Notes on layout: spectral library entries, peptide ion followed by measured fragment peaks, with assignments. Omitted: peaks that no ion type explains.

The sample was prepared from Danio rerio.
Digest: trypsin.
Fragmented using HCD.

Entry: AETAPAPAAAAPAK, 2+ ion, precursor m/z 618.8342
129.103 = 73 [y(1)-H2O]
141.103 = 152 [int. AP-CO]
147.113 = 73 [y(1)]
169.098 = 234 [int. AP]
173.093 = 296 [a(2)]
201.088 = 468 [b(2)]
240.135 = 138 [int. APA]
284.125 = 557 [b(3)-H2O]
302.136 = 336 [b(3)]
311.172 = 107 [int. APAA]
315.204 = 262 [y(3)]
337.188 = 59 [int. APAP]
348.707 = 370 [y(8)^2]
355.162 = 208 [b(4)-H2O]
382.210 = 174 [int. PAAAA]
386.241 = 122 [y(4)]
408.225 = 98 [int. PAPAA]
432.752 = 121 [y(10)^2]
457.278 = 57 [y(5)]
479.263 = 151 [int. PAPAAA]
528.315 = 72 [y(6)]
599.351 = 59 [y(7)]
696.406 = 555 [y(8)]
767.443 = 120 [y(9)]
864.496 = 999 [y(10)]
935.534 = 99 [y(11)]
1036.579 = 88 [y(12)]
How sure: 0.99

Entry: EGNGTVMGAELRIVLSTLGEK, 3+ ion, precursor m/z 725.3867
169.061 = 103 [b(2)-H2O]
173.129 = 88 [int. TV-CO]
183.113 = 151 [int. TV-H2O]
187.073 = 59 [b(2)]
201.125 = 73 [int. TV]
258.145 = 63 [y(2)-H2O]
283.105 = 125 [b(3)-H2O]
333.177 = 105 [y(3)]
340.127 = 133 [b(4)-H2O]
441.174 = 79 [b(5)-H2O]
547.308 = 82 [y(5)]
614.887 = 98 [y(11)^2]
679.413 = 93 [y(12)^2]
714.926 = 61 [y(13)^2]
743.438 = 802 [y(14)^2]
747.429 = 63 [y(7)]
808.958 = 999 [y(15)^2]
858.492 = 356 [y(16)^2]
858.993 = 517 [y(16)^2+i]
909.018 = 163 [y(17)^2]
937.531 = 156 [y(18)^2]
946.405 = 52 [b(10)]
How sure: 0.99